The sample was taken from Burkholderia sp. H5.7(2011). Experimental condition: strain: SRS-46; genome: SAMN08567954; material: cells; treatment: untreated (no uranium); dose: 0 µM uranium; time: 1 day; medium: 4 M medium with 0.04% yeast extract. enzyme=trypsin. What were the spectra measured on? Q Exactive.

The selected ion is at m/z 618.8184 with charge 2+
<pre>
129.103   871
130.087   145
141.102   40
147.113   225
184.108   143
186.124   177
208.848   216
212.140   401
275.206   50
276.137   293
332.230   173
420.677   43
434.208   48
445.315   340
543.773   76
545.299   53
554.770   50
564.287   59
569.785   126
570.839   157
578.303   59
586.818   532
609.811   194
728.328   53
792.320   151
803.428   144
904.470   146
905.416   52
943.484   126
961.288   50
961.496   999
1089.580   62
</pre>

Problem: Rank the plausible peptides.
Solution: M(+15.99)KGTNEDLGKK
Posterior probability: 99%
Other contenders: nothing close

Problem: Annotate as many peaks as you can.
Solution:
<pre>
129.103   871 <y1-H2O>
130.087   145 <y1-NH3>
141.102   40 <unassigned>
147.113   225 <y1>
184.108   143 <unassigned>
186.124   177 <internal KG>
208.848   216 <unassigned>
212.140   401 <b2-CH4SO>
275.206   50 <y2>
276.137   293 <b2>
332.230   173 <y3>
420.677   43 <unassigned>
434.208   48 <b4>
445.315   340 <y4>
543.773   76 <unassigned>
545.299   53 <y10²⁺>
554.770   50 <unassigned>
564.287   59 <unassigned>
569.785   126 <unassigned>
570.839   157 <unassigned>
578.303   59 <unassigned>
586.818   532 <p-CH4SO²⁺>
609.811   194 <p-H2O²⁺>
728.328   53 <unassigned>
792.320   151 <b7>
803.428   144 <y7>
904.470   146 <y8>
905.416   52 <b8>
943.484   126 <y9-H2O>
961.288   50 <unassigned>
961.496   999 <y9>
1089.580   62 <y10>
</pre>